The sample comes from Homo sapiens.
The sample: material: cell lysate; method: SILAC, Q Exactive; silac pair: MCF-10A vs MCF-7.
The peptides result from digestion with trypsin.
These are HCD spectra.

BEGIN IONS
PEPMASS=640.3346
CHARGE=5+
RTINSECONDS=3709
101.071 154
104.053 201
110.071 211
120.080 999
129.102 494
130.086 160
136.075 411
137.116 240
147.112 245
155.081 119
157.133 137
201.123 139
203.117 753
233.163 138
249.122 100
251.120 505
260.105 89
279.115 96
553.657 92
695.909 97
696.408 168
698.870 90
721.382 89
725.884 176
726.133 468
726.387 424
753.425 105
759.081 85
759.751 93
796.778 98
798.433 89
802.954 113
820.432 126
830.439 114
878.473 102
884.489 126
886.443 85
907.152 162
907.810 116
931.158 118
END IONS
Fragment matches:
147.112	y1
695.909	y12 2+
753.425	y13 2+
802.954	y14 2+
884.489	y15 2+
721.382	y18 3+
759.081	y19 3+
796.778	y20 3+
907.152	y23 3+
279.115	b2
129.102	y1-H2O
130.086	y1-NH3
251.120	a2
260.105	MQ internal
101.071	immonium Q
104.053	immonium M
110.071	immonium H
120.080	immonium F
136.075	immonium Y
696.408	y12 2+ isotope
Proposed peptide: FMQASEDLLKEHYVDLKDRPFFAGLVK picked at isotope +1 [fairly high, 90%]
PTMs: none | Elemental formula: C148H226N36O41S | Calculated monoisotopic mass: 3195.6427 Da | Backbone bonds with an ion: 10 of 26 | Protein: Nucleoside diphosphate kinase A (NME1, P15531) | Residues: 40-66 | Order not fixed by the main ion series: F1-M2, Q3-A4, S5-D7, K10-H12, L16-V26